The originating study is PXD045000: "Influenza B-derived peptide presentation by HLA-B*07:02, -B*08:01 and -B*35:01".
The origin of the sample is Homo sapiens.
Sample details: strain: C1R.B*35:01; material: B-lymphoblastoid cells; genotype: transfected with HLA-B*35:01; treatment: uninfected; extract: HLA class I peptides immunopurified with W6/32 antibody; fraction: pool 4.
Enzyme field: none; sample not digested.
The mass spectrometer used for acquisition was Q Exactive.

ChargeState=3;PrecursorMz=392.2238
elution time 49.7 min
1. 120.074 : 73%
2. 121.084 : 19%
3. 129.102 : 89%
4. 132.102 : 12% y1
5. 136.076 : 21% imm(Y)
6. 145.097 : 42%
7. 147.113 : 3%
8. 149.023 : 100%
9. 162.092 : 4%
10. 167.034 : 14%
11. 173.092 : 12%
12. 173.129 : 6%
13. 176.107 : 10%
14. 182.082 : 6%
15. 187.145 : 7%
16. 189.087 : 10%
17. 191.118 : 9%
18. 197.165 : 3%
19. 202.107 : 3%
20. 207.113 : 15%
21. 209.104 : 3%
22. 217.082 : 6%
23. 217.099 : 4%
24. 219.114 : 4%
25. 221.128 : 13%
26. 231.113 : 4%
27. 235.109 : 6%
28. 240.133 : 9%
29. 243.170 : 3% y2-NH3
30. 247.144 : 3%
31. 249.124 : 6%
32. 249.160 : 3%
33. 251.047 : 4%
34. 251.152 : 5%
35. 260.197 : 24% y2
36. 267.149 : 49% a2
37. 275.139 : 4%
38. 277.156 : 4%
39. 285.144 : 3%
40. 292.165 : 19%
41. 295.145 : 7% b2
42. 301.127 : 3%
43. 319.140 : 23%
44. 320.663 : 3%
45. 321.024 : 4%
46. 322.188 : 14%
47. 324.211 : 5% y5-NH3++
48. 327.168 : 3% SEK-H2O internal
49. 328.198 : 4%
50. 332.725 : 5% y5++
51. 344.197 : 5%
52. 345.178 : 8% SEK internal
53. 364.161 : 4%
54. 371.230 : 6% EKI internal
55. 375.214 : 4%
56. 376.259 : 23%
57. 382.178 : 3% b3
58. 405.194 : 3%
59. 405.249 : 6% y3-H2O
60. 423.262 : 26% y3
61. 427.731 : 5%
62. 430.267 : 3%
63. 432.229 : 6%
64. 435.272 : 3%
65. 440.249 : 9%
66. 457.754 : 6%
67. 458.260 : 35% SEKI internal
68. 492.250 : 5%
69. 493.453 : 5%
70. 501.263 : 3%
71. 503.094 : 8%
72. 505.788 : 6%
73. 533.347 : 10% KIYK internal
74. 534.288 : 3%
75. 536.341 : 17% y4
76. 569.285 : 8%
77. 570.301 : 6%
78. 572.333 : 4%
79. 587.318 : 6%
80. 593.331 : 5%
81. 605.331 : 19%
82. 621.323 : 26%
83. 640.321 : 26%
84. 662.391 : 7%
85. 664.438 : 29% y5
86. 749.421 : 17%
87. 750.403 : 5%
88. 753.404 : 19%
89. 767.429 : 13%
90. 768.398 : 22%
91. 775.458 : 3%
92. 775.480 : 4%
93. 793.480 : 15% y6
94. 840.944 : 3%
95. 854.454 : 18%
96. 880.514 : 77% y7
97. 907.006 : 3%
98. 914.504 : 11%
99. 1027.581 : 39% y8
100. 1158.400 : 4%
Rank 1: FFSEKIYKL
Assignment confidence: 99%
Next best: none
Modified residues: none | Elemental formula: C59H87N11O14 | Protein match: Proteasome subunit alpha type-4 (PSMA4, P25789) | Residues: 60-68 | Species: Homo sapiens | Order taken from the database: none